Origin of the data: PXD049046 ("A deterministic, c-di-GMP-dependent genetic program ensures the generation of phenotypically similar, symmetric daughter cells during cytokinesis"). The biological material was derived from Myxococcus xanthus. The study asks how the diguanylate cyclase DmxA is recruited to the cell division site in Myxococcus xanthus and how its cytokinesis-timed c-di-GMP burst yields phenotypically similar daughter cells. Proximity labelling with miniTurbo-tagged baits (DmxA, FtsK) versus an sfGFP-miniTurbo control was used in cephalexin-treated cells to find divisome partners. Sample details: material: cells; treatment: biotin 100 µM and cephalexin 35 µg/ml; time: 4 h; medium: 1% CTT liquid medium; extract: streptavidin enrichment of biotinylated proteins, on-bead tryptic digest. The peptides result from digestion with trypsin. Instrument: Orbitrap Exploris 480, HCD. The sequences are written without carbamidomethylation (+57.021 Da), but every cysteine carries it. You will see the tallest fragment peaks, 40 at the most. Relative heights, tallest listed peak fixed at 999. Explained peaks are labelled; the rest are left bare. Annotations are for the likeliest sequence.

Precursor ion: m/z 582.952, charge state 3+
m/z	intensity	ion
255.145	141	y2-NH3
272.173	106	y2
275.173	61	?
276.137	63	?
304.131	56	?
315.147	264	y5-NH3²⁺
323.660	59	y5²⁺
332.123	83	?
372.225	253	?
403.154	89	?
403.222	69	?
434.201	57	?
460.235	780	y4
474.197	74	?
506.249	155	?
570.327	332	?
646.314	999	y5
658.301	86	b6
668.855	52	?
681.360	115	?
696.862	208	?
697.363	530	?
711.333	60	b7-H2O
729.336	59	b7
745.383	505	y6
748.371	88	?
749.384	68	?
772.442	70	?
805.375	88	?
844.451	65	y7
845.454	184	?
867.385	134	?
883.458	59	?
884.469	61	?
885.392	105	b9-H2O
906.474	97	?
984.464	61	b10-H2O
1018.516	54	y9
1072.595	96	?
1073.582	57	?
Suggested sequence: TIAQDEASSVVWGMPR - 0.90
Elemental formula: C75H119N21O25S; Monoisotopic mass: 1745.8407 Da; Share of listed intensity explained: 51%
Probable co-eluting peptide: AITEFNEVFQPTPGAK, charge 3, m/z 583.63; its peaks: 275.173 y3, 372.225 y4, 570.327 y6, 805.375 b7, 845.454 y8